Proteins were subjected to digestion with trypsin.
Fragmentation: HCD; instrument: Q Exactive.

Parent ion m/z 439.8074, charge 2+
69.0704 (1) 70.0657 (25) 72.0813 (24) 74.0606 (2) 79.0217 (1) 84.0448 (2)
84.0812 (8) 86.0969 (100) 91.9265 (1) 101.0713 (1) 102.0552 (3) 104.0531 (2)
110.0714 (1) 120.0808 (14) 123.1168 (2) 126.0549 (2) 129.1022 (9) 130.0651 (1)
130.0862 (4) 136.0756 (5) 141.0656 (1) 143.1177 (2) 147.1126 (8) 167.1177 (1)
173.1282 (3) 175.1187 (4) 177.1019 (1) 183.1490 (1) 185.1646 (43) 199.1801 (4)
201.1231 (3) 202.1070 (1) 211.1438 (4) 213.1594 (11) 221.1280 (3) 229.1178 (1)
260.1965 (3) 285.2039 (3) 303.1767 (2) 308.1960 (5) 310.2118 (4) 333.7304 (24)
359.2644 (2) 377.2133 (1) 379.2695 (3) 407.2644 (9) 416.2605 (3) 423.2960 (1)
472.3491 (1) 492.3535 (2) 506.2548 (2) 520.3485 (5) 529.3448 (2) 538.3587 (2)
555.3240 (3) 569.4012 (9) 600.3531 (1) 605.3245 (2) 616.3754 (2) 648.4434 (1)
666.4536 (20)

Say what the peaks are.
  147.11 y1
  260.20 y2
  359.26 y3
  472.35 y4
  569.40 y5
  285.20 y5 2+
  666.45 y6
  333.73 y6 2+
  213.16 b2
  310.21 b3
  407.26 b4
  520.35 b5
  129.10 y1-H2O
  130.09 y1-NH3
  185.16 a2
  379.27 a4
  492.35 a5
  183.15 internal PL-CO
  211.14 internal PL
  308.20 internal PPL
  423.30 internal PLVI
  70.07 Imm-P
  72.08 Imm-V
  84.08 Imm-K-NH3
  86.10 Imm-L/I

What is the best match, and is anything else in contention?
{"IVPPLVIK": "99%"}

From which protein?
Acetylornithine aminotransferase (argD, O27392, Methanothermobacter thermautotrophicus), residues 365 to 372.

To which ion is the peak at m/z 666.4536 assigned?
Identity of m/z 666.4536: y6 - the last 6 residues (PPLVIK), charge 1+.

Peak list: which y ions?
y1, y2, y3, y4, y5 and y6.